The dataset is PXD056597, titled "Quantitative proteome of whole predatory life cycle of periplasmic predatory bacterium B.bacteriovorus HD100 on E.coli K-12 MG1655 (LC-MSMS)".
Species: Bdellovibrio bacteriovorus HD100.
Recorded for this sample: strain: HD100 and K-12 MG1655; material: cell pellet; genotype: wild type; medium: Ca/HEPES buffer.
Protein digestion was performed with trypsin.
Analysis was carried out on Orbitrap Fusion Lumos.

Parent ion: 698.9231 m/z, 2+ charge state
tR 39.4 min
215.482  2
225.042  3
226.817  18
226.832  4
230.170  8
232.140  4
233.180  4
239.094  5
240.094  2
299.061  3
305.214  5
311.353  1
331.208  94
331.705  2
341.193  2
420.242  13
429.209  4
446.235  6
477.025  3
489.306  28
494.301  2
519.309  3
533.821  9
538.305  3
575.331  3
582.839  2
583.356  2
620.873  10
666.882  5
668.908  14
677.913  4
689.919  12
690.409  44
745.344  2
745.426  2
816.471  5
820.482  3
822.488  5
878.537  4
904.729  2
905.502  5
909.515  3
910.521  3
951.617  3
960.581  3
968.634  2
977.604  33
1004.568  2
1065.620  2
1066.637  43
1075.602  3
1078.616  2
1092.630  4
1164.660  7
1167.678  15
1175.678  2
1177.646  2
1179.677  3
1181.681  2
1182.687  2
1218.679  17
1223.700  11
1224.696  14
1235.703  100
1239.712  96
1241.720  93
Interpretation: [TMTpro]-DVK[TMTpro]DVGR
Reliability: fairly confident, 95%
Modified residues: a TMTpro tag on the N-terminus and a TMTpro tag on K3
Chemical formula: C48[13C]14H107N13[15N]4O18
Calculated mass: 1395.8331 Da
Precursor mass error: -1.0 ppm
Bond coverage: 5 of 6
From protein: Large ribosomal subunit protein bL9 (rplI, Q6MRP1)
Species: Bdellovibrio bacteriovorus
Observed mass: 1395.832 Da
Residues whose order the peaks leave open: G6-R7
Ions assigned:
| m/z | ion |
|---|---|
| 331.21 | y3 |
| 690.41 | p-NH3²⁺ |
| 1066.64 | b4 |
| 977.60 | y6 |
| 489.31 | y6²⁺ |
| 420.24 | b1 |
| 689.92 | p-H2O²⁺ |
| 533.82 | b4²⁺ |
| 446.24 | y4 |
| 305.21 | intact tag |
| 429.21 | y4-NH3 |
| 878.54 | y5 |
| 232.14 | y2 |
| 519.31 | b2 |
| 960.58 | y6-NH3 |
| 951.62 | b3 |
| 583.36 | b5²⁺ |